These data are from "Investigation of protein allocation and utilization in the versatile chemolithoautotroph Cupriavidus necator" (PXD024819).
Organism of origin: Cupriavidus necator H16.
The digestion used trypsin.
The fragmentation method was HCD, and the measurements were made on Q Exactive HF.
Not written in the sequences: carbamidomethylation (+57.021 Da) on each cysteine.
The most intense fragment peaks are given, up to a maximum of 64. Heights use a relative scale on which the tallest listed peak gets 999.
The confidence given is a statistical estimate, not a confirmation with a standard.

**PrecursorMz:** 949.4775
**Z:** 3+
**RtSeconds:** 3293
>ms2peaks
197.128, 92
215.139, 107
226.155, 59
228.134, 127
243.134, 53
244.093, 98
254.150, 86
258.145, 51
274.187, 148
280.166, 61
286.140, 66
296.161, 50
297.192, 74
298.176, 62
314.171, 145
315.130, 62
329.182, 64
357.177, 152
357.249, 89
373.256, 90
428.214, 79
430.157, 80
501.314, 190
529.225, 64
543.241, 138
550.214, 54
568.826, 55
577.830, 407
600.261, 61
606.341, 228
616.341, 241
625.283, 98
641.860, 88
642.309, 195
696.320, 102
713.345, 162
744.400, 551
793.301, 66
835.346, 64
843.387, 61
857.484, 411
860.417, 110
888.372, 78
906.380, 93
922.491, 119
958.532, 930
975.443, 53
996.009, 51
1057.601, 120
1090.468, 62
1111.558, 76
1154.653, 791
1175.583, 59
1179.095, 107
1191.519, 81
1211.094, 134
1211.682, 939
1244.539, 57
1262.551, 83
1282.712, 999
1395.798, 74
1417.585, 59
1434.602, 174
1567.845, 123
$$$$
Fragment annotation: 228.13 = b2, 258.15 = internal GIS, 274.19 = y2, 286.14 = internal ADV, 315.13 = internal NEA, 329.18 = a3, 357.18 = b3, 428.21 = b4, 430.16 = internal NEAD, 543.24 = b5, 625.28 = b6-17, 641.86 = y12-18^2+, 642.31 = b6, 696.32 = b7-17, 713.35 = b7, 843.39 = b8-17, 860.42 = b8, 975.44 = b9, 1090.47 = b10, 1191.52 = b11, 1244.54 = b12-18, 1262.55 = b12, 1282.71 = y12-18, 1395.80 = y13-18, 1567.85 = y15-17
Peptide candidates:
1. LNEADVAFDDTANGISAAVTLQDQLVR (90%)
PTMs: none
Monoisotopic mass: 2845.4094 Da
Error: +0.5 ppm
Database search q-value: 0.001
Neutral mass: 2845.411 Da